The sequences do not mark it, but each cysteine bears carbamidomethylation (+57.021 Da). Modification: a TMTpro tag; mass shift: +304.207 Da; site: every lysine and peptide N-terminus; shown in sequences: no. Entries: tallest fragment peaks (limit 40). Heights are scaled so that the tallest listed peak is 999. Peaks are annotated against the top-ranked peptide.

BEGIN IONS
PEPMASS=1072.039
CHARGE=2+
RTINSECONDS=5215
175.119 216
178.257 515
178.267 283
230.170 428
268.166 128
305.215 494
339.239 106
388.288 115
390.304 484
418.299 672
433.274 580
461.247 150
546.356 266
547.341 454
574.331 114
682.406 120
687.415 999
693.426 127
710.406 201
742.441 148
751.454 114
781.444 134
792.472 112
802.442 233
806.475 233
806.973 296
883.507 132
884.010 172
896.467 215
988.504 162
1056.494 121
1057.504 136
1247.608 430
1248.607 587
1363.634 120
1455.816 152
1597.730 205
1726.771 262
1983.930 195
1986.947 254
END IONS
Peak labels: y1 175.119, y4 461.247, y5 574.331, y6 687.415, y7 802.442, y9 988.504, y11 1247.608, b1 418.299, b2 547.341, b3 710.406, b4 781.444, b5 896.467, b6 1056.494, a1 390.304, a3 682.406, intact tag 305.215, b6 iso1 1057.504, y11 iso1 1248.607
Proposed sequence: IEYADCVGEDLLQASR
How sure: 99%
Other possibilities: none
Monoisotopic mass: 2142.0588 Da; Matched intensity: 55%; Bond coverage: 12 of 15; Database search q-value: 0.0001; Protein match: Ribosome-releasing factor 2, mitochondrial (Gfm2, Q8R2Q4); Stretches of unproven order: G8-E9, Q13-S15

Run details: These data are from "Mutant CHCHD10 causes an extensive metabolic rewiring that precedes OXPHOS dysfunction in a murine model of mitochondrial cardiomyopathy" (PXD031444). The sample under study is from Mus musculus. Conditions of this sample: material: heart. Protein cleavage by trypsin. The mass spectrometer used was Orbitrap Fusion Lumos, with HCD as the fragmentation method.